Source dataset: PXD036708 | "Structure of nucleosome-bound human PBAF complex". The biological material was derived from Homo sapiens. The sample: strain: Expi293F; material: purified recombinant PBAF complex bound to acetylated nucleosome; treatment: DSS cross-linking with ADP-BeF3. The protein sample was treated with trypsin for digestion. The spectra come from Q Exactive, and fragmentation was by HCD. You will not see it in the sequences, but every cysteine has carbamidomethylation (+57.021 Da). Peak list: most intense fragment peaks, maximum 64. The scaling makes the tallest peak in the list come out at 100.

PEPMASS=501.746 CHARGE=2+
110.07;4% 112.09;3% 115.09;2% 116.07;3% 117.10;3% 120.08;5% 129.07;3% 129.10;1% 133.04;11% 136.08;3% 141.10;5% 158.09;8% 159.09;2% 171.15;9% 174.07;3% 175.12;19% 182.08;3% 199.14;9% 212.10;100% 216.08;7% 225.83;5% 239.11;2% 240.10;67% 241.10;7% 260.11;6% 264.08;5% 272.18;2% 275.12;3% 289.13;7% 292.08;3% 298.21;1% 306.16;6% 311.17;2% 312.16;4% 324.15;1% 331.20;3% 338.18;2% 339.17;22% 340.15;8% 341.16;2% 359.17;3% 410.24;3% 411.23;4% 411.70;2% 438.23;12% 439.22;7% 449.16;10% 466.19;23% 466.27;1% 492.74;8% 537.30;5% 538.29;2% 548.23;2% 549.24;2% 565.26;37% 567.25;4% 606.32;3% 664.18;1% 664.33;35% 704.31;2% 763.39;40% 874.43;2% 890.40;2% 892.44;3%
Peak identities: a(2) at 212.10, b(2) at 240.10, y(6) at 763.39, y(4) at 565.26, y(5) at 664.33, y(3) at 466.19, b(3) at 339.17, y(1) at 175.12, b(4) at 438.23, imm(C(cam)) at 133.04, y(3)-NH3 at 449.16, int(VV-CO) at 171.15, int(VV) at 199.14, precursor-H2O++ at 492.74, y(1)-NH3 at 158.09, y(2)-NH3 at 289.13, int(VC) at 260.11, y(2) at 306.16, int(CM-CO) at 264.08, b(5) at 537.30, imm(R-NH3) at 112.09, a(4) at 410.24, int(CM) at 292.08, int(VVC) at 359.17, y(7) at 874.43, a(3) at 311.17, y(4)-NH3 at 548.23, int(VVV) at 298.21
Likeliest peptide: QE[Dehydrated]VVVCMR
Confidence in the match: probable
Modified residues: dehydration on E2 | Molecular formula: C41H71N13O12S2 | Calculated monoisotopic mass: 1001.4787 Da | Share of listed intensity explained: 80% | Protein: SWI/SNF-related matrix-associated actin-dependent regulator of chromatin subfamily A member 4 (SMARCA4, P51532) | Position in protein: 418-425 | Taxon: Homo sapiens | Residues whose order the peaks leave open: none